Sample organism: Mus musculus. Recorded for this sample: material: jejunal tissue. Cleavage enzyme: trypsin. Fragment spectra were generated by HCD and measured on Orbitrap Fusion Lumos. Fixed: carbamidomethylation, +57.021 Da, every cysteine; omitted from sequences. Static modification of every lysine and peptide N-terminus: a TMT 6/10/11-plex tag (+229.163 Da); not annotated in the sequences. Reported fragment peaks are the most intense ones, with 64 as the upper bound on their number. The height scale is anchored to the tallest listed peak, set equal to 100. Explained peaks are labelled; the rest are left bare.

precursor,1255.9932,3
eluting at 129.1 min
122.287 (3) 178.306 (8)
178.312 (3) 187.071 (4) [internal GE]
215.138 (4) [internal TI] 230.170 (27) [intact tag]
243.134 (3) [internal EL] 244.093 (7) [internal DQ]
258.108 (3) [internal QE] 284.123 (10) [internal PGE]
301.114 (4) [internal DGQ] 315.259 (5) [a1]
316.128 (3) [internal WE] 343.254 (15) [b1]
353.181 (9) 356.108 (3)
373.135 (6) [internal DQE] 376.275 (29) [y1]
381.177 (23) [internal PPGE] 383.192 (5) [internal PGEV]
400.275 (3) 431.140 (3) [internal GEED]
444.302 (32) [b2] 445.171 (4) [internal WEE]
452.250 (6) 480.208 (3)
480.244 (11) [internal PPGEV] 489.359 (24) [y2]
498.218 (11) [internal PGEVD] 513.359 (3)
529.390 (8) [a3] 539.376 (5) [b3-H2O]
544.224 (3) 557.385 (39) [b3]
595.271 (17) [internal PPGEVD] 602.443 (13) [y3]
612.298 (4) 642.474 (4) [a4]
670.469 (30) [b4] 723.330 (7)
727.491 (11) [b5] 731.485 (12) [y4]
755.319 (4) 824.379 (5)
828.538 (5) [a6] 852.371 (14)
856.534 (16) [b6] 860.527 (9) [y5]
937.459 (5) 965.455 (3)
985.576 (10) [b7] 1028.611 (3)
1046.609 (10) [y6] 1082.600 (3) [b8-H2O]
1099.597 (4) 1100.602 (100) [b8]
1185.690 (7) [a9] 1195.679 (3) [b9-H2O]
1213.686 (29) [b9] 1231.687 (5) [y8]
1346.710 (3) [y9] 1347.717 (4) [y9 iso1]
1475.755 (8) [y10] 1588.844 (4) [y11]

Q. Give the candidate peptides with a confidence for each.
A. LTIIGEEDLPPGEVDQELIEDGQWEEILK
Chance of being right: 0.99

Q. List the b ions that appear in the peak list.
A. b1, b2, b3, b4, b5, b6, b7, b8 and b9.

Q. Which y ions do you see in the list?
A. y1, y2, y3, y4, y5, y6, y8, y9, y10 and y11.

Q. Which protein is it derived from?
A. 3'(2'),5'-bisphosphate nucleotidase 1 (Bpnt1, Q9Z0S1), residues 69 to 97.